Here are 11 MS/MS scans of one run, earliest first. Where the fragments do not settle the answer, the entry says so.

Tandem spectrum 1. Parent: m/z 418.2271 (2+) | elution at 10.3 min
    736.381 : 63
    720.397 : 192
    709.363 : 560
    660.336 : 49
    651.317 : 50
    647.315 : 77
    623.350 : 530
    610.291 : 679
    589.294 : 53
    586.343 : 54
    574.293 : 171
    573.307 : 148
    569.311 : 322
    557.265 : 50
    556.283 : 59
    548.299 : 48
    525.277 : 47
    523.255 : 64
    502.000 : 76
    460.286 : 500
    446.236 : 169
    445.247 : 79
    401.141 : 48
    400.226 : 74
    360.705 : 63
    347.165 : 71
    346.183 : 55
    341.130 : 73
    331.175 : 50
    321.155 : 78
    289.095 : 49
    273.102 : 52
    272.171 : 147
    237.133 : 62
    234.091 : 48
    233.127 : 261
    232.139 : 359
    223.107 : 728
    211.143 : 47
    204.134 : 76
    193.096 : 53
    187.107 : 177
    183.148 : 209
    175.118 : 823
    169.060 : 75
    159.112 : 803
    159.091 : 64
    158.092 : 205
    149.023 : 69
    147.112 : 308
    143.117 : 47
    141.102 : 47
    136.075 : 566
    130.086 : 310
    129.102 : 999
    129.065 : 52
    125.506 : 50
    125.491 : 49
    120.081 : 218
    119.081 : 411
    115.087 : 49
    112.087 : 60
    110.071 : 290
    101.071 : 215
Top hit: KPYSSPR isolated at M+1 (prob. 0.25) or NPYATLR isolated at M+1 (prob. 0.25)
The evidence is split between these peptides.
Labelled peaks under the best match: 112.087 imm R-NH3, 136.075 imm Y, 158.092 y1-NH3, 175.118 y1, 272.171 y2, 446.236 y4, 660.336 b6

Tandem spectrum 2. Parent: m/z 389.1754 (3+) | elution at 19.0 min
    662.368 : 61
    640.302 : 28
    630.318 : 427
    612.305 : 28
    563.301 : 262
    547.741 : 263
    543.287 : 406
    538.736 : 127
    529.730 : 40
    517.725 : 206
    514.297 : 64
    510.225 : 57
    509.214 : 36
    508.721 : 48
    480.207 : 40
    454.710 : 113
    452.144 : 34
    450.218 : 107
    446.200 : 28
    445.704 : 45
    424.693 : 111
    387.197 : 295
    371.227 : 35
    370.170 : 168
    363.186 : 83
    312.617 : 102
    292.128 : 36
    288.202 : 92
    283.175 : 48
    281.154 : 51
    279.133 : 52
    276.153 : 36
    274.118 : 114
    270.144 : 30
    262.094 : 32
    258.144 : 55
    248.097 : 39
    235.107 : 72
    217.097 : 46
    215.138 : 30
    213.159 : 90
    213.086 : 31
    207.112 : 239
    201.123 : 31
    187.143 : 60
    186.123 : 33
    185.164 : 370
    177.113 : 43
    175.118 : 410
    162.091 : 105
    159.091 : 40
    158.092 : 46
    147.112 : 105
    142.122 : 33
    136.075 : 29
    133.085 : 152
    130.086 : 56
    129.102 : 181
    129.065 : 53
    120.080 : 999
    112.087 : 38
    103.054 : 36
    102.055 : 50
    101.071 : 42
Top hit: AGEVQEPELR with a calcium ion in place of two protons (+37.947 Da); the site is not settled (prob. 0.90)
From protein: Zinc-alpha-2-glycoprotein (AZGP1, P25311)
Labelled peaks: 101.071 a2, 102.055 imm E, 112.087 imm R-NH3, 129.065 b2, 158.092 y1-NH3, 175.118 y1, 288.202 y2, 445.704 y7-H2O^2, 446.200 y7-NH3^2, 454.710 y7^2, 510.225 y8-H2O^2, 514.297 y4, 538.736 y9-H2O^2, 547.741 y9^2

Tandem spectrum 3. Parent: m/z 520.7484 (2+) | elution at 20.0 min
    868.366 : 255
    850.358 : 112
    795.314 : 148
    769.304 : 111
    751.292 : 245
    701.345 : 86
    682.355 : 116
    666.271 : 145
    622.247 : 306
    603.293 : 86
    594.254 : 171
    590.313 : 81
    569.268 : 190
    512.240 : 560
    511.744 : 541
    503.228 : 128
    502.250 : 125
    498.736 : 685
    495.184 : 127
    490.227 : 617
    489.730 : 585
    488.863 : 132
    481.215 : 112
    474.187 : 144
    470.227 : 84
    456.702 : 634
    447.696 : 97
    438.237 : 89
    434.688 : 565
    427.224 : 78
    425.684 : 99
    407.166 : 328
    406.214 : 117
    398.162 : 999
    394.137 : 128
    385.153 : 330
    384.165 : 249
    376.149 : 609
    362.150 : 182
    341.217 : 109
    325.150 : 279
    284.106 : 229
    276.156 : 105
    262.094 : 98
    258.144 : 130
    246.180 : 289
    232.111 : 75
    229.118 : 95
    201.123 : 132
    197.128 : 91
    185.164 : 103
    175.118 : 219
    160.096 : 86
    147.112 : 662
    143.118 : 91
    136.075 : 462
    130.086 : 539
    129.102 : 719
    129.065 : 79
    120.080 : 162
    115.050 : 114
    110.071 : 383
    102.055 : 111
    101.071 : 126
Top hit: TGLQEVEVK plus a calcium ion in place of two protons (+37.947 Da), site not determined (prob. 0.40)
Labelled peaks: 101.071 imm Q, 102.055 imm E, 129.102 y1-H2O, 130.086 y1-NH3, 147.112 y1, 246.180 y2, 470.227 y8^2, 511.744 parent-H2O^2, 512.240 parent-NH3^2, 666.271 b6, 795.314 b7

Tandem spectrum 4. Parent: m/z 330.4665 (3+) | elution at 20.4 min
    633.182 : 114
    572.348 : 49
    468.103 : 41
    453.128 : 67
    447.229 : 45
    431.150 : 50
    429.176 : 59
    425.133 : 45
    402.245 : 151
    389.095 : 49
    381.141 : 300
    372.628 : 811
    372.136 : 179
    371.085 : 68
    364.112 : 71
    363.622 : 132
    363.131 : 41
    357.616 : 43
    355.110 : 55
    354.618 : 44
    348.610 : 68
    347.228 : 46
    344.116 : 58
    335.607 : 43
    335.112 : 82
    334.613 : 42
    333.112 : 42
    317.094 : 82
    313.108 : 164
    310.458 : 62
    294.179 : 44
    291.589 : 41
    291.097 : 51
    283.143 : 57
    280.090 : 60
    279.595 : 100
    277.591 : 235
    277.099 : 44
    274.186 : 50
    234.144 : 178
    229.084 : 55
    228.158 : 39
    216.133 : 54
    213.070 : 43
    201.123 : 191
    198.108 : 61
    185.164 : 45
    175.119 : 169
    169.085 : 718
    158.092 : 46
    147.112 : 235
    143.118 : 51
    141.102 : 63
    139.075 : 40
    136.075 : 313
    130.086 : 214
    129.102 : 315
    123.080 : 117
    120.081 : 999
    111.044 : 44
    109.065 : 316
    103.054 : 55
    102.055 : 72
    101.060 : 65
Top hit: DLGEENFK and a calcium ion in place of two protons (+37.947 Da), position not fixed by the fragments (prob. 0.90)
From protein: Albumin (ALB, P02768)
Labelled peaks: 102.055 imm E, 120.081 imm F, 129.102 y1-H2O, 130.086 y1-NH3, 147.112 y1, 201.123 a2, 294.179 y2, 344.116 y5-NH3^2, 372.136 y6-H2O^2, 372.628 y6-NH3^2, 381.141 y6^2, 425.133 a4, 429.176 y7-NH3^2, 453.128 b4, 468.103 internal GE[Cation:Ca]EN

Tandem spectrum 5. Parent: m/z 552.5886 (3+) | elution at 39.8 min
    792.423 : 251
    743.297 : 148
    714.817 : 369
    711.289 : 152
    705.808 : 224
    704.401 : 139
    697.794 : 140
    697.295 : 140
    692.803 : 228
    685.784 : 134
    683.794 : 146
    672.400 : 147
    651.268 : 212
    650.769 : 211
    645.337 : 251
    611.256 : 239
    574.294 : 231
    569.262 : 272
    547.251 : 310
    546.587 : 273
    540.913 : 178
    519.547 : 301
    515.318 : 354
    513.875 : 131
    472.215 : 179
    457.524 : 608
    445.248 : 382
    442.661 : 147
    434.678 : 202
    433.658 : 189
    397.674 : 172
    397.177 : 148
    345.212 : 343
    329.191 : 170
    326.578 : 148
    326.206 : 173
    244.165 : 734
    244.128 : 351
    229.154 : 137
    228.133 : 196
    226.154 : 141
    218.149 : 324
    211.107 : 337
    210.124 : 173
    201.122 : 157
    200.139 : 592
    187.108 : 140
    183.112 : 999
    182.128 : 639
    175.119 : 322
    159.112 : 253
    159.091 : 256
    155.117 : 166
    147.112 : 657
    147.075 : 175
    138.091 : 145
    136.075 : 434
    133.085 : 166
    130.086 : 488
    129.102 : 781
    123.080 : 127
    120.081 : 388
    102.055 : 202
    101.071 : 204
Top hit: QVGSGVTTDQVQAEAK + a calcium ion in place of two protons (+37.947 Da) (site open) (prob. 0.30)
Labelled peaks: 101.071 a1, 129.102 y1-H2O, 130.086 y1-NH3, 147.112 y1, 200.139 a2, 201.122 y2-NH3, 210.124 b2-H2O, 211.107 b2-NH3, 218.149 y2, 228.133 b2, 244.128 internal VGS, 397.177 y7-H2O^2, 397.674 y7-NH3^2, 546.587 parent-H2O^3, 705.808 y14-H2O^2, 714.817 y14^2

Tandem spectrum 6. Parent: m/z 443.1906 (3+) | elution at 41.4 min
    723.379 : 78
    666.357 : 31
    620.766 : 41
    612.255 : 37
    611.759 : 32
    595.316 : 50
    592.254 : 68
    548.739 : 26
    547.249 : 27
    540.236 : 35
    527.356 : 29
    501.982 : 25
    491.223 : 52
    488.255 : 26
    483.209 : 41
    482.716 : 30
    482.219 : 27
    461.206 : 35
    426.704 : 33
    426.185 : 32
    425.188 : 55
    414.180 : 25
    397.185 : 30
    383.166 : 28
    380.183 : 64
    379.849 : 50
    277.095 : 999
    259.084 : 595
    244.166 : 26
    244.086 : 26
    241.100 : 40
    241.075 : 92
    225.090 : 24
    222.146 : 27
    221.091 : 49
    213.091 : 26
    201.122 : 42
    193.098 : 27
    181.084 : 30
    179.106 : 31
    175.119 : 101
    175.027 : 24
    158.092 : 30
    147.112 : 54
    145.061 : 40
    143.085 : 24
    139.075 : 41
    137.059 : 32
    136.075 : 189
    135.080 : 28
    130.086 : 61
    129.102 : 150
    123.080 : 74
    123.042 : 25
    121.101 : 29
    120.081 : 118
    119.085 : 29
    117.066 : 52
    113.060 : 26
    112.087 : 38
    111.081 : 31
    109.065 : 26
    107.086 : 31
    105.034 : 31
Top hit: SGSDEVQVGQQR, carrying a potassium ion in place of a proton (+37.956 Da) at an undetermined site (prob. 0.35)
Labelled peaks: 112.087 imm R-NH3, 117.066 a2, 145.061 b2, 158.092 y1-NH3, 175.119 y1, 414.180 y11^3, 482.219 y8-H2O^2, 482.716 y8-NH3^2, 488.255 y4, 491.223 y8^2, 548.739 y9^2, 592.254 y10^2, 611.759 y11-H2O^2, 612.255 y11-NH3^2, 620.766 y11^2

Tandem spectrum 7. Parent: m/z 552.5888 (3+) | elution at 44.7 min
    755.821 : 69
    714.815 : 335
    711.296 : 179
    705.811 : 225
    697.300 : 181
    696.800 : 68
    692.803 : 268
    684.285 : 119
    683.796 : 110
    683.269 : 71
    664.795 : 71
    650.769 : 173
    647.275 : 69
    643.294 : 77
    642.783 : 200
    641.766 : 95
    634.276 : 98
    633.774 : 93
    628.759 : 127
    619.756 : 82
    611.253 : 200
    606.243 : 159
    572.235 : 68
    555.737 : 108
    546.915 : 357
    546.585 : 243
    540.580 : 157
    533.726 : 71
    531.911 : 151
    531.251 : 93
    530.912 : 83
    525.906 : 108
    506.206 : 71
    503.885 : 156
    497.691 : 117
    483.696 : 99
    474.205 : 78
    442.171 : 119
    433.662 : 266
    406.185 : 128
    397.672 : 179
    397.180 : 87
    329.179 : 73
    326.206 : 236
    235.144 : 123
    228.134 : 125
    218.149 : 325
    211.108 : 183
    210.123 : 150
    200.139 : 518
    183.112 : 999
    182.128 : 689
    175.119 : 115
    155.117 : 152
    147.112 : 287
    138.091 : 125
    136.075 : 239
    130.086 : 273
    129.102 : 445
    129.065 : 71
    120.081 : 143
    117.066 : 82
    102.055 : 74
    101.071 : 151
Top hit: QVGSGVTTDQVQAEAK plus a calcium ion in place of two protons (+37.947 Da), site not determined (prob. 0.40)
Labelled peaks: 101.071 a1, 102.055 imm E, 129.102 y1-H2O, 130.086 y1-NH3, 147.112 y1, 200.139 a2, 210.123 b2-H2O, 211.108 b2-NH3, 218.149 y2, 228.134 b2, 329.179 y3-H2O, 546.585 parent-H2O^3, 546.915 parent-NH3^3, 555.737 y10-H2O^2, 634.276 y12-NH3^2, 642.783 y12^2, 705.811 y14-H2O^2, 714.815 y14^2

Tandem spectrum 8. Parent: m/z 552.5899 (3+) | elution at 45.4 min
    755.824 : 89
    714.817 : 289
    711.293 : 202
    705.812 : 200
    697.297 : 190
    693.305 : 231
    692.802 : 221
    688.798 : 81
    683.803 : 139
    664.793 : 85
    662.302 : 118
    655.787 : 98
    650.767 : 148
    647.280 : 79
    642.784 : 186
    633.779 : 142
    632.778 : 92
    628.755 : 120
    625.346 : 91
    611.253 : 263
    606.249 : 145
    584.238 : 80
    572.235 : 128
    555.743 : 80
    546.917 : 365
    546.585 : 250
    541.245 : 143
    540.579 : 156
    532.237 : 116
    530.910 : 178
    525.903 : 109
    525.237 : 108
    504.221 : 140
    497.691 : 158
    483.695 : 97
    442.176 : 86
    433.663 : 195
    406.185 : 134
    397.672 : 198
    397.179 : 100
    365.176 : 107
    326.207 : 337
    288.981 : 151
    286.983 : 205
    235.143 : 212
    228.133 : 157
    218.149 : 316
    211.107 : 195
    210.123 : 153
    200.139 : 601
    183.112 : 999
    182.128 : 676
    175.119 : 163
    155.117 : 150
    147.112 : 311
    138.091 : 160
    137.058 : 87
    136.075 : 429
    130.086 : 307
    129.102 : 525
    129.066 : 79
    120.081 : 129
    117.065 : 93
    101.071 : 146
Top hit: unidentified

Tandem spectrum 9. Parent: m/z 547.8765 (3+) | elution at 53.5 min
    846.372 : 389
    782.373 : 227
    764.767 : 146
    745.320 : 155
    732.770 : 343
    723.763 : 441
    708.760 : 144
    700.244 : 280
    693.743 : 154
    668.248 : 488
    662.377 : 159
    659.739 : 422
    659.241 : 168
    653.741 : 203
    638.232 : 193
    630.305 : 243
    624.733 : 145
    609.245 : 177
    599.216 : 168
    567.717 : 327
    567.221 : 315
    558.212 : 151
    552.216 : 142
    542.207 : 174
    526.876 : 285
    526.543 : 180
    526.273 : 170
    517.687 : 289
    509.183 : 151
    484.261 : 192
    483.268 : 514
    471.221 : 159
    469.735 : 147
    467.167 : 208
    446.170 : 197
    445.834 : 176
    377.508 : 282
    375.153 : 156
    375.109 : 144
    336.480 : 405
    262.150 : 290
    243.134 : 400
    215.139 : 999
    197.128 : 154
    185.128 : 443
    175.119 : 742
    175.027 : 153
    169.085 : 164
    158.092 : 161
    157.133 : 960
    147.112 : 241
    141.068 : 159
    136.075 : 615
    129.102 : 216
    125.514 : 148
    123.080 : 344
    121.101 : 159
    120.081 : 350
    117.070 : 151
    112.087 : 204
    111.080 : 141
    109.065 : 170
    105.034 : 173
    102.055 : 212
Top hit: no confident match

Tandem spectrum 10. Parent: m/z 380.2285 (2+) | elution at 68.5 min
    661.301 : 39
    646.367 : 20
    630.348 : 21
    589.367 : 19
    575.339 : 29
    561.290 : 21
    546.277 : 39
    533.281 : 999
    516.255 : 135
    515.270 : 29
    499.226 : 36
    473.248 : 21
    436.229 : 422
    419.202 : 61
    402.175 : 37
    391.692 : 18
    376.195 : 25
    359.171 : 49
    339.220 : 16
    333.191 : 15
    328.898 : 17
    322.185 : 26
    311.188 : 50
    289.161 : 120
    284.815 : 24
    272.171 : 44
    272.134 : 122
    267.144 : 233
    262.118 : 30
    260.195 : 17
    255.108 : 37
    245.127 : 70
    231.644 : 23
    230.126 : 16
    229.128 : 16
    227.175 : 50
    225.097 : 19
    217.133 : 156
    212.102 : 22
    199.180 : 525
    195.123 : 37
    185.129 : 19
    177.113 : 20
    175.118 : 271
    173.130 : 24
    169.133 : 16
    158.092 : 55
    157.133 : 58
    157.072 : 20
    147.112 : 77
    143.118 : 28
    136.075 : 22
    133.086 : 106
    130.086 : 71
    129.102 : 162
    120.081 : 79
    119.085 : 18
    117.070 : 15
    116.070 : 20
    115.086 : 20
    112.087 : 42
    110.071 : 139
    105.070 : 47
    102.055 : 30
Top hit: IAVGPFR (prob. 0.45)
Labelled peaks: 112.087 imm R-NH3, 120.081 imm F, 157.133 a2, 158.092 y1-NH3, 175.118 y1, 185.129 b2, 322.185 y2, 646.367 y6

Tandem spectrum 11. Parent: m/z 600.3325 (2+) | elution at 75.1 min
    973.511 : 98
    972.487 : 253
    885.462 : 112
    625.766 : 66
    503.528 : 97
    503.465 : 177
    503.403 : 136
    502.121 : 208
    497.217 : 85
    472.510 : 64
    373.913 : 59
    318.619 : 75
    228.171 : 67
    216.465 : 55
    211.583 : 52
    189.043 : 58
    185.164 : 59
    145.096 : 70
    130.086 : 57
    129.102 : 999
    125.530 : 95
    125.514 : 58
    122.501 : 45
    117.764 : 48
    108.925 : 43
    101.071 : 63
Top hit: KVTGYIVEYK (prob. 0.55)
Labelled peaks: 129.102 y1-H2O, 130.086 y1-NH3, 228.171 b2, 972.487 y8

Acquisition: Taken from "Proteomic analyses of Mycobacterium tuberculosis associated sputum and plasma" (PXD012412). The study's record names Mycobacterium tuberculosis and Homo sapiens. enzyme=trypsin. Mass spectrometer Q Exactive, fragmentation HCD.